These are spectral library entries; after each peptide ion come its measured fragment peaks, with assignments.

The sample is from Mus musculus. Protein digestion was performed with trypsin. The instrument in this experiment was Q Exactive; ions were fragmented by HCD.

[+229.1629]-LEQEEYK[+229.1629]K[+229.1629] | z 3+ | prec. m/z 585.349
110.072 26
136.076 30 Y immonium
156.123 34
157.133 33
158.130 38
158.136 58
159.133 50
173.150 53
175.156 44
176.160 85
186.153 53
188.160 112
230.170 999 tag ion
240.098 31
315.259 134 a1
343.254 173 b1
376.275 209 y1
444.303 55 a2
448.802 99 y3(2+)
448.880 39
472.297 203 b2
513.323 39 y4(2+)
513.825 63
576.406 43
578.348 29
578.416 37
600.356 78 b3
633.365 38 y6-NH3(2+)
641.873 43 y6(2+)
642.375 51 y6(2+) 13C
690.383 32
697.887 27 y7-NH3(2+)
698.888 54
701.401 34 a4
706.394 64 y7(2+)
706.896 94 y7(2+) 13C
720.391 27
729.398 83 b4
739.472 40
762.938 48
763.437 61
789.941 28
790.446 84
798.454 78
798.956 280
799.457 402
858.441 86 b5
868.512 29
870.522 32
896.594 27 y3
1022.504 30
1222.638 27
1254.659 29
1255.655 34
1367.742 27
1421.761 30
1422.760 37
1423.745 29
1437.777 26
1438.777 36
1439.776 94
1440.781 114
1443.791 60
1444.800 68
Certainty: high

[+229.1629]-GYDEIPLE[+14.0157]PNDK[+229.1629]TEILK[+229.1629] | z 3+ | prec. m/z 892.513
116.071 55
136.076 48 Y immonium
173.150 29
175.157 27
176.160 52
183.149 118 int(IP-CO)
186.153 50
188.160 77
211.144 142 int(IP)
230.170 799 tag ion
259.197 39 a1
279.098 25 int(YD)
287.192 146 b1
313.244 33
327.130 26 int(PND)
354.202 76 int(PLE[+14.0157])
376.276 386 y1
422.260 110 a2
450.255 117 b2
467.283 50
489.360 221 y2
493.297 40
564.279 27
565.282 941 b3
588.356 27 int(K[+229.1629]TE)
594.897 27
595.400 503 y6(2+)
602.445 143 y3
652.914 36 y7(2+)
666.330 155 a4
693.324 33
694.325 999 b4
701.437 24 int(K[+229.1629]TEI)
731.487 74 y4
758.461 264 y9(2+)
779.414 217 a5
807.409 596 b5
829.991 54 y10(2+)
830.490 61 y10(2+) 13C
832.534 126 y5
886.838 40 p-NH3(3+)
887.034 26
904.462 61 b6
914.476 49 int(PNDK[+229.1629]TE)
926.553 30 y12-NH3(2+)
935.059 205 y12(2+)
989.553 30 a7
991.598 27 y13(2+)
1017.547 128 b7
1027.565 37
1031.666 27
1032.668 67
1034.673 63
1037.538 42 b14(2+)
1140.644 31
1160.605 83 b8
1189.793 46 y6
1259.698 37
1267.676 24
1358.788 52
1360.797 60
1380.757 28
1515.915 93 y9
1711.981 43
Certainty: fairly high

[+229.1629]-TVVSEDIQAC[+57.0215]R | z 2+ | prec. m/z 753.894
100.040 53
110.072 114
112.087 64 R-NH3 immonium
116.071 60
133.043 60 C(cam) immonium
136.076 55
158.093 108 y1-NH3
158.118 52
171.076 93
173.129 24
173.150 83
175.119 334 y1
175.157 71
176.160 115
186.153 66
188.160 89
203.060 51
215.049 30
230.170 999 tag ion
232.075 50 int(AC[+57.0215])
237.087 29
248.181 28
254.114 74
259.197 25
272.172 48
287.192 118
303.223 124 a1
313.208 52
318.123 121 y2-NH3
331.218 422 b1
332.109 66 int(SED)
376.276 301
386.261 67
389.161 62 y3-NH3
402.292 87 a2
430.287 287 b2
473.328 50
486.325 24
487.304 54
501.361 54 a3
529.354 173 b3
534.245 25 y4
601.614 28
603.342 48
616.388 89 b4
616.874 39
618.347 29
627.352 25
647.329 524 y5
650.347 29
706.472 26
708.892 24
762.359 69 y6
860.456 401 b6
973.537 72 b7
978.432 78 y8
979.435 97
1077.499 79 y9
1176.564 50 y10
1177.567 50 y10 13C
1178.574 63 y10 13C2
1349.655 95
1350.650 139
1352.656 130
Certainty: high

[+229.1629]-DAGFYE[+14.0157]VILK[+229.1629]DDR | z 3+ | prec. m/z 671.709
112.087 63 R-NH3 immonium
116.071 284
120.081 118 F immonium
136.076 312 Y immonium
157.109 33 y1-H2O
158.056 59
158.093 107 y1-NH3
173.150 32
175.119 999 y1
176.160 43
186.153 35
188.160 43
230.170 444 tag ion
248.181 42
255.109 35
272.136 26 y2-H2O
273.119 82 y2-NH3
273.212 87
279.135 28 int(YE[+14.0157]-CO)
290.146 993 y2
307.129 33 int(YE[+14.0157])
345.197 308 b1
386.260 35
388.239 75 a2
405.173 47 y3
416.234 99 b2
438.261 23 y5(2+)
473.256 218 b3
473.292 59 int(K[+229.1629]D)
586.378 54 int(LK[+229.1629]D)
588.320 42 int(K[+229.1629]DD)
592.330 186 a4
620.324 423 b4
699.461 58 int(ILK[+229.1629]D)
701.406 60 int(LK[+229.1629]DD)
745.404 23 y4-NH3
755.393 90 a5
762.430 41 y4
783.388 376 b5
798.529 27
804.974 30 b10(2+)
814.489 52
815.486 62
834.962 57 y12(2+)
835.464 68 y12(2+) 13C
858.490 27 y5-NH3
862.488 147 b11(2+)
875.517 66 y5
898.449 39 a6
913.558 32
919.996 87 b12(2+)
926.446 340 b6
927.994 32
928.488 56
928.581 23
928.996 118
941.588 26
988.599 87 y6
997.523 25 a7
1025.515 174 b7
1087.667 48 y7
1138.597 56 b8
1231.730 30
1252.688 24
Certainty: fairly high